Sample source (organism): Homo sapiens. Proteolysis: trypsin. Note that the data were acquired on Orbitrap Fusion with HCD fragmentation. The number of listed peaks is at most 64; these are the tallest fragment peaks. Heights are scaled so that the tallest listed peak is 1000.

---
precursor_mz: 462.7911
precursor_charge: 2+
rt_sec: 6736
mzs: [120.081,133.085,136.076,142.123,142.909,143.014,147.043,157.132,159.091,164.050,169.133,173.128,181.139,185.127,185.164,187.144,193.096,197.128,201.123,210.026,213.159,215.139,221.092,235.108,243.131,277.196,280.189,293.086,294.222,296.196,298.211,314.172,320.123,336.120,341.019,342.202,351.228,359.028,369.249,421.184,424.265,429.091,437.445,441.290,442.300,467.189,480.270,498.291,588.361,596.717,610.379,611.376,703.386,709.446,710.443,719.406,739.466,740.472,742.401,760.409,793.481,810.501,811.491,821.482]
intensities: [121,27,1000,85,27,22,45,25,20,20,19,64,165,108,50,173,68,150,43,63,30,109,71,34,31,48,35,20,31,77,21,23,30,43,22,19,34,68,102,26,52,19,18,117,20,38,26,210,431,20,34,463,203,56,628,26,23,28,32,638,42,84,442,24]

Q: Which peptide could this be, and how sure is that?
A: ITVLEALR[Label:13C(6)15N(4)], 0.99

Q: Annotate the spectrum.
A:
| m/z | ion |
|---|---|
| 710.443 | y6 |
| 611.376 | y5 |
| 811.491 | y7 |
| 498.291 | y4 |
| 187.144 | a2 |
| 197.128 | b2-H2O |
| 215.139 | b2 |
| 185.127 | y1 |
| 369.249 | y3 |
| 296.196 | b3-H2O |
| 793.481 | y7-H2O |
| 314.172 | int(LEA) |
| 298.211 | y2 |
| 342.202 | int(VLE) |

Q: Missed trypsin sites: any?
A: Missed sites: 0.

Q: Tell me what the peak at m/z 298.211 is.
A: m/z 298.211 = y2; the last 2 residues (LR), charge 1+.

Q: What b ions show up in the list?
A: b2.